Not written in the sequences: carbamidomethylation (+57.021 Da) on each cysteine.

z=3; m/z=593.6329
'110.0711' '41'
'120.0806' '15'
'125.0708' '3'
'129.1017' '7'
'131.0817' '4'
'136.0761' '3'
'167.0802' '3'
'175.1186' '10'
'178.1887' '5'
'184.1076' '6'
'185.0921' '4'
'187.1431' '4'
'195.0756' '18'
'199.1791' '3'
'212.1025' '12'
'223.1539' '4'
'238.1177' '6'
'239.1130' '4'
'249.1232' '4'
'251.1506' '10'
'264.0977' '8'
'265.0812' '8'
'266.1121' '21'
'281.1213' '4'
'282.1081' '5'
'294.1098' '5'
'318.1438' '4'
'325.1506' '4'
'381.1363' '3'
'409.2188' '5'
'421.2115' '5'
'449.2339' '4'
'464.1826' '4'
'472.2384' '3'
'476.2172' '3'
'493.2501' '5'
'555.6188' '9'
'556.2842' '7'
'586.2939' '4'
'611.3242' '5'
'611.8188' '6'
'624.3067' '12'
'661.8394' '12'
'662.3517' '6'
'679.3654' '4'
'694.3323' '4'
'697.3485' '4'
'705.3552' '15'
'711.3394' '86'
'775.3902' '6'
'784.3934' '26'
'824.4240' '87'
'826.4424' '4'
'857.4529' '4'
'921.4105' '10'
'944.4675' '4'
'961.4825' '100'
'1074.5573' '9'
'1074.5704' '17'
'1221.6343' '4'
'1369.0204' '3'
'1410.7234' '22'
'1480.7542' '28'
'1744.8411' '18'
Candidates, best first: {"NPSASTFLHLSTNSFR": "99%"}
Modifications: none | Chemical formula: C78H119N23O25 | Calculated monoisotopic mass: 1777.8747 Da | Matched intensity: 71% | Bond coverage: 13 of 15 | Residues the ladder does not order: T12-N13, S14-F15
Labelled peaks:
- 961.48: y8
- 824.42: y7
- 711.34: y6
- 110.07: Imm-H
- 1480.75: y13
- 784.39: y14^2
- 195.08: b2-17
- 1074.57: y9
- 120.08: Imm-F
- 705.36: y12^2
- 212.10: b2
- 661.84: y11^2
- 624.31: y5
- 251.15: int(LH)
- 175.12: y1
- 555.62: y15^3
- 184.11: a2
- 775.39: y14-18^2
- 611.32: y10^2
- 282.11: b3-17
- 409.22: y3
- 1221.63: y10
- 249.12: int(TF)
- 281.12: b3-18
- 185.09: int(PS)
- 223.15: int(LH-28)
- 472.24: y8-18^2
- 167.08: int(PS-18)

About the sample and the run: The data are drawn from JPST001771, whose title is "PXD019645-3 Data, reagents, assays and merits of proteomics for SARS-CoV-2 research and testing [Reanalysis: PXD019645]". Cleavage enzyme: trypsin. The data come from Orbitrap Fusion Lumos.